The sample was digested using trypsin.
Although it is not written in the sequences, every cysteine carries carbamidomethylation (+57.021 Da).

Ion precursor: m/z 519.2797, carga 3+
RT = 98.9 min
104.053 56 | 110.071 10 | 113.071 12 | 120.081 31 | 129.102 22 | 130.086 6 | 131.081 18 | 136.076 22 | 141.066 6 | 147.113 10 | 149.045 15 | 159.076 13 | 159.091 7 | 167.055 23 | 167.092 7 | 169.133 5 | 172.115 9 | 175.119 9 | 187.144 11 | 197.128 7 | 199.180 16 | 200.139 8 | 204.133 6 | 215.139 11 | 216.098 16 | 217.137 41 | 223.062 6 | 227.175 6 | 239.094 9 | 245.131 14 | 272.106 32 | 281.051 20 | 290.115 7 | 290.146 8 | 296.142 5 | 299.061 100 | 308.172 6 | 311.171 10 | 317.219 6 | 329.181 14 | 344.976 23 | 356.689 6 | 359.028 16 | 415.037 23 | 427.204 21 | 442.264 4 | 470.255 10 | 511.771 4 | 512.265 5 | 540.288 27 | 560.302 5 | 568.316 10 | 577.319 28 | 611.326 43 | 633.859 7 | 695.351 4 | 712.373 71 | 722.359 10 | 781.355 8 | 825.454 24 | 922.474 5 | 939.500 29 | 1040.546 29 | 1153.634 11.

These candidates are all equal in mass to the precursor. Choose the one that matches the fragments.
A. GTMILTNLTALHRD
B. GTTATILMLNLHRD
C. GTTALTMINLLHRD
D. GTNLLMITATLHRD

Answer: A
Matched b and y fragment ions: 14 for A, 5 for B, 5 for C and 7 for D.

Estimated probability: 99%
Ions assigned: y2 at 290.146 | y3 at 427.204 | y4 at 540.288 | y5 at 611.326 | y6 at 712.373 | y6^2 at 356.689 | y7 at 825.454 | y8 at 939.500 | y8^2 at 470.255 | y9 at 1040.546 | y10 at 1153.634 | y10^2 at 577.319 | b2 at 159.076 | b3 at 290.115 | y6-NH3 at 695.351 | y8-NH3 at 922.474 | y9-H2O^2 at 511.771 | y9-NH3^2 at 512.265 | y10-H2O^2 at 568.316 | b2-H2O at 141.066 | b3-H2O at 272.106 | a2 at 131.081 | int(LT-CO) at 187.144 | int(LT-H2O) at 197.128 | int(IL-CO) at 199.180 | int(LT) at 215.139 | int(TN) at 216.098 | int(MI-CO) at 217.137 | int(IL) at 227.175 | int(MI) at 245.131 | int(LTN-H2O) at 311.171 | int(LTN) at 329.181 | int(ILTN) at 442.264 | immonium M at 104.053 | immonium H at 110.071